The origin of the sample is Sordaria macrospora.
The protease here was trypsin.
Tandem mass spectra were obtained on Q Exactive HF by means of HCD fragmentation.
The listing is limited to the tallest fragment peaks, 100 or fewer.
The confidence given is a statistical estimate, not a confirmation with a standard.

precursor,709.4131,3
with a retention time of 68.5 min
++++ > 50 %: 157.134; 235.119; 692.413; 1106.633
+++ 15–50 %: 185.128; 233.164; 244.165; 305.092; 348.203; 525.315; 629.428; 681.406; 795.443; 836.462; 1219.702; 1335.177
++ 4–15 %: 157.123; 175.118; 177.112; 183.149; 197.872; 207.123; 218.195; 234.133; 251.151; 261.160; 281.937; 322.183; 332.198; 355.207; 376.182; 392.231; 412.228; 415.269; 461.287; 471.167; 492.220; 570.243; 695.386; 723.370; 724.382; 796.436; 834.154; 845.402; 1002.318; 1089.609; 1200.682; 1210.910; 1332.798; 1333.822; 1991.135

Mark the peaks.
355.207 (y3); 412.228 (y4); 525.315 (y5); 681.406 (y7); 795.443 (y8); 1106.633 (y11); 1219.702 (y12); 1332.798 (y13); 185.128 (b2); 332.198 (b3); 1089.609 (y11-NH3); 1200.682 (b11-H2O); 157.134 (a2); 348.203 (int(PHL)); 461.287 (int(PHLL))

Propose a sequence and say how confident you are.
AIFLDPHLLPTLNGVLGHAK
ID confidence: 0.99
Runners-up: none in contention